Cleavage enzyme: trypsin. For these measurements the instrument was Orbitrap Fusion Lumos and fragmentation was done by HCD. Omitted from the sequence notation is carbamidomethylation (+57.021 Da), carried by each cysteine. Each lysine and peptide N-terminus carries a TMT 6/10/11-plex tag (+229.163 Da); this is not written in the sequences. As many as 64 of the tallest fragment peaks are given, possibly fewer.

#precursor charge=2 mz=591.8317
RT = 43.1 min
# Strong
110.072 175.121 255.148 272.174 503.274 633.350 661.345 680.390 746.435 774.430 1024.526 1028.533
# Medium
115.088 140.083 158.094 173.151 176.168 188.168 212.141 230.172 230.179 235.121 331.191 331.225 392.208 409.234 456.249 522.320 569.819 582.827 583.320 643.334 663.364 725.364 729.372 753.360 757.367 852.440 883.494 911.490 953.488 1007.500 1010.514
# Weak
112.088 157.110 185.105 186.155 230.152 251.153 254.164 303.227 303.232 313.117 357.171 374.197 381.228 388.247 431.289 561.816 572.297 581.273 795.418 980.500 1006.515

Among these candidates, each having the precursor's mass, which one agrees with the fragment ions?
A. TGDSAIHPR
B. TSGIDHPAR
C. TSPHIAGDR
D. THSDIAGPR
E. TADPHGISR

The answer is A. Matched b and y ion counts: 13 for A, 2 for B, 2 for C, 6 for D and 2 for E.

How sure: firm, 99%
Interpreted peaks:
imm H: 110.072
imm R-NH3: 112.088
y1-H2O: 157.110
y1-NH3: 158.094
y1: 175.121
tag ion: 230.172
int HP: 235.121
int IH: 251.153
y2-H2O: 254.164
y2-NH3: 255.148
y2: 272.174
a1: 303.227
b1: 331.225
b2: 388.247
y3-NH3: 392.208
y3: 409.234
b7++: 456.249
b3: 503.274
y4: 522.320
b4-H2O: 572.297
parent-H2O++: 582.827
parent-NH3++: 583.320
a5: 633.350
b5-H2O: 643.334
b5: 661.345
y6-NH3: 663.364
y6: 680.390
a6: 746.435
b6: 774.430
y7: 795.418
y8: 852.440
a7: 883.494
b7: 911.490